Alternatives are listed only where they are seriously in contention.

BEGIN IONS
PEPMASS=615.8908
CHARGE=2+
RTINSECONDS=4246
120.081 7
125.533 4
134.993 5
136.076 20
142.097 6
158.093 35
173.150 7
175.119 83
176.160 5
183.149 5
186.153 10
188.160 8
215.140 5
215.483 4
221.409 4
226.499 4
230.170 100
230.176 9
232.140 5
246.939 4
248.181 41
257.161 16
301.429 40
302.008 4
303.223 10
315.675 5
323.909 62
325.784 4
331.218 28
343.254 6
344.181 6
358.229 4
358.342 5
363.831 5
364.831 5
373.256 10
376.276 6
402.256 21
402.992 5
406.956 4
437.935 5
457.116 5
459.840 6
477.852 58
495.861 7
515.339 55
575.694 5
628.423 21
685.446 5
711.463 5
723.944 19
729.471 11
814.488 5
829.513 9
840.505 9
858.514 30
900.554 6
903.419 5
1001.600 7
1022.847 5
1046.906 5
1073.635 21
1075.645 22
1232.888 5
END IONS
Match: [+229.1629]-TALITEVVR (confidence 90%)
Formula: C52[13C]4H100N13[15N]O16 | Mass error: +10.1 ppm | Intensity explained: 48% | Protein: C2 domain-containing protein 3 (C2cd3, Q52KB6) | Location: 582-590 | Taxon: Mus musculus | Measured neutral mass: 1229.767 Da | Residues the ladder does not order: none
Annotation: [(158.093, "y1-NH3"), (175.119, "y1"), (230.170, "cleaved tag"), (257.161, "y2-NH3"), (303.223, "a1"), (331.218, "b1"), (344.181, "internal-ITE"), (373.256, "y3"), (402.256, "b2"), (515.339, "b3"), (628.423, "b4"), (711.463, "b5-H2O"), (729.471, "b5"), (829.513, "y7"), (840.505, "b6-H2O"), (858.514, "b6"), (900.554, "y8")]

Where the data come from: Source organism: Mus musculus. Protease: trypsin. Acquisition: HCD on Q Exactive HF.